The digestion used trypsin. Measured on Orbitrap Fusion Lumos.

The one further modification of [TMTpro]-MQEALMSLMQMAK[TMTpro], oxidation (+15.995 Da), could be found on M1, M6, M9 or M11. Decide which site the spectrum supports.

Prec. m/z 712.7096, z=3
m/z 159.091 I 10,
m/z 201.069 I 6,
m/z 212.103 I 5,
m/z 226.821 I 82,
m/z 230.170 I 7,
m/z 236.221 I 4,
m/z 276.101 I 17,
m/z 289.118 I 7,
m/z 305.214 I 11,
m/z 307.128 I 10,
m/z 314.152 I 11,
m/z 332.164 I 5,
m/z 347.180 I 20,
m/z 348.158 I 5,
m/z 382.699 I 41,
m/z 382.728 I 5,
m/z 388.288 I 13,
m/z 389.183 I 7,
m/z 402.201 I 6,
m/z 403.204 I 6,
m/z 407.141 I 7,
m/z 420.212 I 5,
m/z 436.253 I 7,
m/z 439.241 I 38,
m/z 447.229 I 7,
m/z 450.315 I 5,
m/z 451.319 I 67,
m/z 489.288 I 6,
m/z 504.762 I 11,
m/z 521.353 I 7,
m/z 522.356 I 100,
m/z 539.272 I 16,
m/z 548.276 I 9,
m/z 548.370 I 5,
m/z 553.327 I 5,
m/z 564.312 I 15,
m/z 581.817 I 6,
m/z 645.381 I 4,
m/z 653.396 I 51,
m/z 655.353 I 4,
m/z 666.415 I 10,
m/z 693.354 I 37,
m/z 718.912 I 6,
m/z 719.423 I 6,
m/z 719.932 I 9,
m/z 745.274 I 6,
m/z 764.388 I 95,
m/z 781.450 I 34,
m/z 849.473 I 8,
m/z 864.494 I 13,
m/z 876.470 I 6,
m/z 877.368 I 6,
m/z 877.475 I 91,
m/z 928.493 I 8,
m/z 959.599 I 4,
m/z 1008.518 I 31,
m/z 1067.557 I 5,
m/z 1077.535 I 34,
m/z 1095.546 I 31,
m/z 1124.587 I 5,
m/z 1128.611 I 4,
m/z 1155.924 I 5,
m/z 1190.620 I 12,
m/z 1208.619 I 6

Ion(s) y3+ at 653.396 and y4+ at 781.450: match for M9, no match for M11. It is M9, and not M6, that fits y5+ at 928.493, b6+ at 1008.518 and b7+ at 1095.546. Checked against b3+ at 693.354, b4+ at 764.388 and b5+ at 877.475: M9 fits, no fit for M1. The peptide is [TMTpro]-MQEALMSLM[Oxidation]QMAK[TMTpro], with the modification on M9.

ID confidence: 0.99
What each peak is:
451.319,y1+
522.356,y2+
653.396,y3+
781.450,y4+
928.493,y5+
1128.611,y7+
436.253,b1+
564.312,b2+
693.354,b3+
764.388,b4+
877.475,b5+
1008.518,b6+
1095.546,b7+
864.494,y5-CH4SO+
1077.535,b7-H2O+
1190.620,b8-H2O+
1067.557,a7+
276.101,internal M[Oxidation]Q
314.152,internal LMS-H2O
332.164,internal LMS
348.158,internal SLM[Oxidation]
389.183,internal LM[Oxidation]Q
407.141,internal M[Oxidation]QM
305.214,cleaved tag